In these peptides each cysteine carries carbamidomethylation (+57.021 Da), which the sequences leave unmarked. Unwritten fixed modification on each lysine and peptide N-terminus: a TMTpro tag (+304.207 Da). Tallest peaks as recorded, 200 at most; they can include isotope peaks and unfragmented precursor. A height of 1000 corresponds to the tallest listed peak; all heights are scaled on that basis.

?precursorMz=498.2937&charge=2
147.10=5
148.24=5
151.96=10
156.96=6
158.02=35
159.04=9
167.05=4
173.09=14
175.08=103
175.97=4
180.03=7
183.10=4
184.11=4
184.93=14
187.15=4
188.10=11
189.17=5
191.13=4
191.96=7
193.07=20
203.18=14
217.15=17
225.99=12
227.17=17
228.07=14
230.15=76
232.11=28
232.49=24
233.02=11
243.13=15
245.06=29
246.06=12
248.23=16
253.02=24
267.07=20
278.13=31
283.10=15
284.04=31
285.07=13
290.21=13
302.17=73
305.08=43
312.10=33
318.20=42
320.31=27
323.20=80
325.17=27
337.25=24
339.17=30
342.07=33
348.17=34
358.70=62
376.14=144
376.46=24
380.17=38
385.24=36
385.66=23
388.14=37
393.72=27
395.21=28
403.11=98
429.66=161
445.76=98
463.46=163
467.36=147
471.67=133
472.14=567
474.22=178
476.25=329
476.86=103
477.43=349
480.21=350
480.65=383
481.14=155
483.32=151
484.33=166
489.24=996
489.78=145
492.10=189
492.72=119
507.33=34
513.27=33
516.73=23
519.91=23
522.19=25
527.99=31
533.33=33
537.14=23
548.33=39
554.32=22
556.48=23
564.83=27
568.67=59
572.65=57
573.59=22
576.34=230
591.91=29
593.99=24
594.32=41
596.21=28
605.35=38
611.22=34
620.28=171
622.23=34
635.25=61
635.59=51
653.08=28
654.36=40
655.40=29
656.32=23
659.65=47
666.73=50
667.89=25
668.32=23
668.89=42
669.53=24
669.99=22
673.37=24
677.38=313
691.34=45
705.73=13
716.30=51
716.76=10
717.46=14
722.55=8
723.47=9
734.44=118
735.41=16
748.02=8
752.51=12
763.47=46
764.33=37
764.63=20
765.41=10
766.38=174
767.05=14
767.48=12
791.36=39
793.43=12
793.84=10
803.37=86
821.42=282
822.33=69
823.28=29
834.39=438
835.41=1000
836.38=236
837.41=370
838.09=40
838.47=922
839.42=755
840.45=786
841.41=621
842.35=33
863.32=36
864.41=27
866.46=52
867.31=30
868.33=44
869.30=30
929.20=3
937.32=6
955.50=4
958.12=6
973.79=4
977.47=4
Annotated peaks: 175.08 y1 +R; 533.33 y5; 620.28 y6 +S; 376.14 b1 +A; 463.46 b2 +S; 576.34 b3 +L; 677.38 b4 +T; 734.44 b5 +G; 821.42 b6 +S; 158.02 y1-NH3; 245.06 y2-NH3; 403.11 y4-NH3; 803.37 b6-H2O; 348.17 a1; 548.33 a3; 489.24 precursor-H2O++; 735.41 b5 iso1; 822.33 b6 iso1
Assignment: ASLTGSR
Assignment confidence: 0.99
Elemental formula: C35[13C]7H75N11[15N]2O14; Theoretical neutral mass: 994.5732 Da; Bond coverage: 6 of 6; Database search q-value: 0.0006; From protein: Transcriptional regulator, AraC family (KY5_4738c, A0A291QE22); Measured neutral mass: 994.573 Da

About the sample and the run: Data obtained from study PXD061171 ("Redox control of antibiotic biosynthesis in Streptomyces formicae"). The analysed material came from Streptomyces formicae. Sample conditions: material: whole-cell biomass; medium: SFM agar; time: 5 days growth. The digest was prepared with trypsin. The instrument was Orbitrap Eclipse, and the fragmentation method was CID. Expect fragment mass errors of up to 0.5 m/z.